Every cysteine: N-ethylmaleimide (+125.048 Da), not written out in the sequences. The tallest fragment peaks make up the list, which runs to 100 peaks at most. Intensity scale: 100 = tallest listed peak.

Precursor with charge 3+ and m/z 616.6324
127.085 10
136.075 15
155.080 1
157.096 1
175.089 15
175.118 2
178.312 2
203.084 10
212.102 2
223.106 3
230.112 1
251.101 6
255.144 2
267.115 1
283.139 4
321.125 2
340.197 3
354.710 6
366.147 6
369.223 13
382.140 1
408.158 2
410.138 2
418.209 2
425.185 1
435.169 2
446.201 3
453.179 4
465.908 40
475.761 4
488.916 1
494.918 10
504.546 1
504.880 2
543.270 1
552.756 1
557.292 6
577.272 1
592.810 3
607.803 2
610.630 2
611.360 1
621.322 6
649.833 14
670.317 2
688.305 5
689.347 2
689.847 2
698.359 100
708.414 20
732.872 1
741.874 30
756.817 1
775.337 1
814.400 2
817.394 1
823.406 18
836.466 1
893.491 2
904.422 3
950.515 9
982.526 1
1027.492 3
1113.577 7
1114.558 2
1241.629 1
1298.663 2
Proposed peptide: AMYSPGGAYGGQPGGKPPR
Confidence: 0.99
Elemental formula: C81H122N24O24S
Monoisotopic mass: 1846.8785 Da
Error: -1.7 ppm
Share of listed intensity explained: 81%
Bond coverage: 14 of 18
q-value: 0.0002
Order not shown by the fragments: A1-M2, G14-K16
Fragment ions: 127.085 -> internal-PG-CO, 136.075 -> imm(Y), 155.080 -> internal-PG, 175.089 -> a2, 175.118 -> y1, 203.084 -> b2, 212.102 -> internal-PGG, 223.106 -> internal-YS-CO, 251.101 -> internal-YS, 255.144 -> y2-NH3, 283.139 -> internal-GQP, 340.197 -> internal-PGGK, 354.710 -> y7++, 366.147 -> b3, 369.223 -> y3, 382.140 -> internal-MYS, 425.185 -> a4, 435.169 -> b4-H2O, 446.201 -> internal-PGGAY, 453.179 -> b4, 475.761 -> y10++, 494.918 -> y16+++, 557.292 -> y11++, 592.810 -> y12++, 610.630 -> p-H2O+++, 611.360 -> y6, 621.322 -> y13++, 649.833 -> y14++, 689.847 -> y15-NH3++, 698.359 -> y15++, 708.414 -> y7, 732.872 -> y16-H2O++, 741.874 -> y16++, 814.400 -> y17-H2O++, 823.406 -> y17++, 836.466 -> y8, 893.491 -> y9, 950.515 -> y10, 1113.577 -> y11, 1241.629 -> y13, 1298.663 -> y14

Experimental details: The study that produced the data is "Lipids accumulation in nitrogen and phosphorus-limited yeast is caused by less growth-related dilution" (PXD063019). Species in the dataset: Yarrowia lipolytica and Rhodotorula toruloides. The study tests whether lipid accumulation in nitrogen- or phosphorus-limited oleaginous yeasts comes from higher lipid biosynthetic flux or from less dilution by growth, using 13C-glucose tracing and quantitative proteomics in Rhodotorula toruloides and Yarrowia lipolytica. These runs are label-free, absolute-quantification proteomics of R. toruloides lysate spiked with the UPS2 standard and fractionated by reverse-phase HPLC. Experimental condition: strain: IFO0880; material: cells; method: label-free data-dependent acquisition, Orbitrap Fusion Lumos. enzyme=trypsin. Peptide fragmentation: HCD.